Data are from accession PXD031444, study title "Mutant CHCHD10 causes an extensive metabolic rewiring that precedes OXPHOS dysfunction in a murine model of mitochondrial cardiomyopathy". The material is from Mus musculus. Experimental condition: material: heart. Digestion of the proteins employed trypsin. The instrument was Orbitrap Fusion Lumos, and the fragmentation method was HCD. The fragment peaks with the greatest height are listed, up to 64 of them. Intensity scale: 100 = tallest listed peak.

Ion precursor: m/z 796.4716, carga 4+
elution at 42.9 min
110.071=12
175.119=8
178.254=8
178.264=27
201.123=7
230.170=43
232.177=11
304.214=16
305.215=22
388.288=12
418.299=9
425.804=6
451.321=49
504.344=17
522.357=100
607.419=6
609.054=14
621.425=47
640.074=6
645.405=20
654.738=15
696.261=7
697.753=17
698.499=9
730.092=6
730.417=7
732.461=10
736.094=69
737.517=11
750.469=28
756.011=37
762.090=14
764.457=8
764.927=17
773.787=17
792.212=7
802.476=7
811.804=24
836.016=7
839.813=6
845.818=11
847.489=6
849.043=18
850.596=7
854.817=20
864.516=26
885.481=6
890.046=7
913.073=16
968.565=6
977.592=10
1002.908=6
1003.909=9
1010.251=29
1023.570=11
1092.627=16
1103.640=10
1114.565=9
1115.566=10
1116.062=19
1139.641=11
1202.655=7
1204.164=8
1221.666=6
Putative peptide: [TMTpro]-K[TMTpro]IIK[TMTpro]DGEQHEDLNEVAK[TMTpro]
How sure: 0.99
Mods: a TMTpro tag on the N-terminus, a TMTpro tag on K1, a TMTpro tag on K4 and a TMTpro tag on K17
Calculated monoisotopic mass: 3181.8453 Da
Share of listed intensity explained: 62%
Bonds covered: 14 of 16
Order taken from the database: I3-K4, G6-E7
Peak labels:
110.071: immonium H
305.215: tag ion
425.804: b(2)^2
451.321: y(1)
504.344: b(5)^3
522.357: y(2)
609.054: b(8)^3
621.425: y(3)
654.738: b(9)^3
697.753: b(10)^3
698.499: b(4)^2
732.461: y(4)-18
736.094: b(11)^3
737.517: b(1)
750.469: y(4)
756.011: b(5)^2
773.787: b(12)^3
792.212: p-17^4
811.804: b(13)^3
847.489: y(5)-17
849.043: b(7)^2
850.596: b(2)
854.817: b(14)^3
864.516: y(5)
913.073: b(8)^2
977.592: y(6)
1092.627: y(7)
1103.640: b(11)^2
1221.666: y(8)